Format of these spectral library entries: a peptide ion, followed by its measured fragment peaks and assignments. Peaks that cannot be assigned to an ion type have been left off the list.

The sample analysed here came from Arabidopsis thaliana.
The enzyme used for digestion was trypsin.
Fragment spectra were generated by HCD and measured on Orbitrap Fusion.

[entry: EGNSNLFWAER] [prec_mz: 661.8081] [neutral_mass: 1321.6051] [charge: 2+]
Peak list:
120.080 | 329 (immonium F)
159.076 | 66 (a(2))
169.060 | 120 (b(2)-H2O)
175.118 | 362 (y(1))
187.071 | 104 (b(2))
283.103 | 248 (b(3)-H2O)
304.162 | 112 (y(2))
370.136 | 101 (b(4)-H2O)
375.198 | 406 (y(3))
484.180 | 61 (b(5)-H2O)
561.277 | 654 (y(4))
597.262 | 164 (b(6)-H2O)
708.344 | 1000 (y(5))
821.427 | 414 (y(6))
935.474 | 246 (y(7))
1022.503 | 186 (y(8))
$$$$
Assignment confidence: near certain

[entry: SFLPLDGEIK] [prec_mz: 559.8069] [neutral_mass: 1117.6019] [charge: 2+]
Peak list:
84.044 | 22 (immonium E-H2O)
84.081 | 28 (immonium K-NH3)
86.096 | 264 (immonium L/I)
120.080 | 87 (immonium F)
129.102 | 29 (y(1)-H2O)
130.086 | 18 (y(1)-NH3)
147.112 | 62 (y(1))
183.149 | 73 (LP-CO internal)
207.112 | 763 (a(2))
211.144 | 52 (LP internal)
235.107 | 612 (b(2))
260.197 | 84 (y(2))
302.098 | 28 (DGE internal)
326.171 | 68 (PLD internal)
348.191 | 41 (b(3))
386.215 | 328 (y(7)++)
415.179 | 26 (LDGE internal)
442.755 | 45 (y(8)++)
446.259 | 94 (y(4))
512.234 | 200 (PLDGE internal)
625.318 | 105 (PLDGEI internal)
674.369 | 124 (y(6))
753.413 | 32 (y(7)-H2O)
771.421 | 1000 (y(7))
884.505 | 170 (y(8))
$$$$
Assignment confidence: near certain

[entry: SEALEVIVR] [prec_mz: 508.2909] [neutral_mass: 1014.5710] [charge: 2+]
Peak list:
84.044 | 82 (immonium E-H2O)
86.096 | 464 (immonium L/I)
102.055 | 80 (immonium E)
157.133 | 122 (AL-CO internal)
175.119 | 186 (y(1))
185.128 | 62 (AL internal)
189.087 | 758 (a(2))
213.160 | 48 (VI internal)
217.082 | 846 (b(2))
257.160 | 63 (y(2)-NH3)
270.109 | 61 (b(3)-H2O)
274.188 | 58 (y(2))
288.119 | 452 (b(3))
314.171 | 72 (EAL internal)
387.272 | 149 (y(3))
486.340 | 406 (y(4))
597.374 | 60 (y(5)-H2O)
615.382 | 850 (y(5))
728.465 | 539 (y(6))
799.503 | 1000 (y(7))
$$$$
Assignment confidence: near certain